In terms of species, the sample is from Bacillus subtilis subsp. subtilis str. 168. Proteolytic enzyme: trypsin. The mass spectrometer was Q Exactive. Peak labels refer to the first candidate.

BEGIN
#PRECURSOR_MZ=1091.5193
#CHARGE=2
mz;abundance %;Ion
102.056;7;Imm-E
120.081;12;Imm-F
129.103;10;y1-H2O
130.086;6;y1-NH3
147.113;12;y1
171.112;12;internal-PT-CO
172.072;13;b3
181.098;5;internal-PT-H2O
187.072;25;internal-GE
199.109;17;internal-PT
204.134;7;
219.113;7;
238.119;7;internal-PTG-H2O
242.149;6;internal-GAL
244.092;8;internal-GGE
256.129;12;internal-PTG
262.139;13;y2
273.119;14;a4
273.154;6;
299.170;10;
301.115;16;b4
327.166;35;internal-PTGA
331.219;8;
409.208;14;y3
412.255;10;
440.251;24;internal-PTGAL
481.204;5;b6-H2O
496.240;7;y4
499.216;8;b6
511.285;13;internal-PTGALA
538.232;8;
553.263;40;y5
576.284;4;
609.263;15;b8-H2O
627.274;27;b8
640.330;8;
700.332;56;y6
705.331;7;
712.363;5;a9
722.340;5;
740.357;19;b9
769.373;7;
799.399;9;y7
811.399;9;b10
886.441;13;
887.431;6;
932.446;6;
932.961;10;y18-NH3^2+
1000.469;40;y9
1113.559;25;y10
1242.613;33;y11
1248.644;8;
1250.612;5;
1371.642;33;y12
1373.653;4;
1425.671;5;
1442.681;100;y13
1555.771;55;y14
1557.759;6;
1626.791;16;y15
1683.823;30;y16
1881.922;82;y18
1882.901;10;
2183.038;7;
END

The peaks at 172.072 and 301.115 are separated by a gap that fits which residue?
Gap 129.043: glutamate (E), residue mass 129.043.

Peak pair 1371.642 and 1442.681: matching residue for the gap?
The gap amounts to 71.039; the matching residue is alanine (A) at residue mass 71.037.

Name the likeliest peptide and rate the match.
GGGEPTGALAEEINSVFGSFDK
Reliability: 99%

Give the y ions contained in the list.
y1, y2, y3, y4, y5, y6, y7, y9, y10, y11, y12, y13, y14, y15, y16 and y18.

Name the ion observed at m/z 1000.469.
The signal at m/z 1000.469 is annotated y9: the last 9 residues (NSVFGSFDK), charge 1+.